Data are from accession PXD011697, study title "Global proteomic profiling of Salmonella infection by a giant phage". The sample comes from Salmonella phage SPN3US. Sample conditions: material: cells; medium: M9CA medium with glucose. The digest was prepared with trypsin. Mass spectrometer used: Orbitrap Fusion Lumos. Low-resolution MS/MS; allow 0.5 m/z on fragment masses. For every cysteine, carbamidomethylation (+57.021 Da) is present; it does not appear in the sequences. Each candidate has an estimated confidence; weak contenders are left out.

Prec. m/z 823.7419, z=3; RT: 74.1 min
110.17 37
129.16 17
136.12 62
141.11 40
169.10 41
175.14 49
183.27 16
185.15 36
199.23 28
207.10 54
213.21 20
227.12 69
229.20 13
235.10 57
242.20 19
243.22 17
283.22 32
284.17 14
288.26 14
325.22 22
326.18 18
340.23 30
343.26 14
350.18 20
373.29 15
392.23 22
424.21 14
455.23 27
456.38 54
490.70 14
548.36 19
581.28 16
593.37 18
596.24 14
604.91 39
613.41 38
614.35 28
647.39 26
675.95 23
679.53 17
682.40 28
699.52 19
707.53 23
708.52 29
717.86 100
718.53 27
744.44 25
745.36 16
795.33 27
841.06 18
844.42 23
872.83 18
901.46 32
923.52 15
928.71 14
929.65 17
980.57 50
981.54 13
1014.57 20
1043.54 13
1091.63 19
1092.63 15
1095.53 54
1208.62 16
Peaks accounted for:
mz,ion
136.12,imm(Y)
235.10,b_2
1095.53,y_10-H2O
207.10,a_2
456.38,y_4
175.14,y_1
110.17,imm(H)
901.46,y_8
844.42,y_7
707.53,y_6
1014.57,y_9
1091.63,b_20++
872.83,y_16++ or b_16-H2O++
593.37,y_5
679.53,y_12++
596.24,b_11-H2O++
288.26,y_2
What it could be:
- AYIDYVGSWGPM(+15.99)VLGHNHPAIR | very strong, 99%
Elemental formula: C113H165N31O30S; Monoisotopic mass: 2468.2059 Da; Matched intensity: 32%; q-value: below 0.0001; Neutral mass: 2468.204 Da; Stretches of unproven order: A1-Y2, I3-G10, P11-V13, P19-A20